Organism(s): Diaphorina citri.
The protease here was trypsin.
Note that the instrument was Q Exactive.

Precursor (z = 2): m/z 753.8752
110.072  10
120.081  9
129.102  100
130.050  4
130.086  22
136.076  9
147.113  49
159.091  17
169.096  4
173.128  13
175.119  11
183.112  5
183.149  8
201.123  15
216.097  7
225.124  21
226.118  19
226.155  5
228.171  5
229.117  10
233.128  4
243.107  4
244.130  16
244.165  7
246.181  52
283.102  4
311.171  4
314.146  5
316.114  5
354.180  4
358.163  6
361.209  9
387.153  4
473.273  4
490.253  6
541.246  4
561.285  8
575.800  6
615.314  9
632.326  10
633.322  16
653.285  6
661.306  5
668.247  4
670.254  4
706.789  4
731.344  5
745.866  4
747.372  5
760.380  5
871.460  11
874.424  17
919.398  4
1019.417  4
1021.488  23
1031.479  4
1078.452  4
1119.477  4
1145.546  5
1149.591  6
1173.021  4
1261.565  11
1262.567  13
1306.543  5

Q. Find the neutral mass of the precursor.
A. From (m/z − 1.00728) × 2 we get 1505.736 Da.

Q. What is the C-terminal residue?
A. Lysine (K).

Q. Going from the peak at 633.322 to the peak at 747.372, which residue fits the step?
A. Gap 114.050: asparagine (N), residue mass 114.043.

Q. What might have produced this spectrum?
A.
#1 [Acetyl]-SLDKFNQAAEDVK	confident

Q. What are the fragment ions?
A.
147.113,y1
246.181,y2
361.209,y3
490.253,y4
561.285,y5
632.326,y6
760.380,y7
874.424,y8
1021.488,y9
1149.591,y10
130.050,b1
358.163,b3
633.322,b5
747.372,b6
1261.565,b11
129.102,y1-18
130.086,y1-17
228.171,y2-18
225.124,b2-18
615.314,b5-18
201.123,int LD-28
229.117,int LD
243.107,int NQ
244.130,int DK
314.146,int NQA
316.114,int AED
387.153,int AAED
120.081,F immonium
1262.567,b11 isotope

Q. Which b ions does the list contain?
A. b1, b3, b5, b6 and b11.

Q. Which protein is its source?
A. Acyl-CoA-binding protein homolog 1 isoform X1 (LOC108253865, A0A1S4EPH8), residues 2 to 14 (not unique: other genes encoding it, 1).